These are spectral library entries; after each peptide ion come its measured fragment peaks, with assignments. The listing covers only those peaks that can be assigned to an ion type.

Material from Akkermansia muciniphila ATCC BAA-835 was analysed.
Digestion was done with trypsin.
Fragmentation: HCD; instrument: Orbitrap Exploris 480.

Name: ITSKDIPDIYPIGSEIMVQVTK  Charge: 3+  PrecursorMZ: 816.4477
101.071	12	Q immonium
104.053	16	M immonium
129.102	78	y1-H2O+
136.076	100	Y immonium
143.119	10	int IG-CO
147.113	13	y1+
171.114	10	int IG
183.149	49	int IP-CO
197.130	9	b2-H2O+
201.125	10	int VT
211.144	19	int IP
213.088	9	int PD
248.161	13	y2+
268.167	13	int PIG
475.291	16	y4+
545.290	13	b5+
574.362	11	y5+
642.352	12	y12-H2O++
651.360	63	y12++
658.375	25	b6+
705.401	19	y6+
732.890	15	y13++
818.479	27	y7+
870.457	48	b8+
947.516	14	y8+
983.543	70	b9+
1034.547	26	y9+
1091.576	86	y10+
1146.600	57	b10+
1204.657	22	y11+
1301.716	57	y12+
Certainty: secure, 99%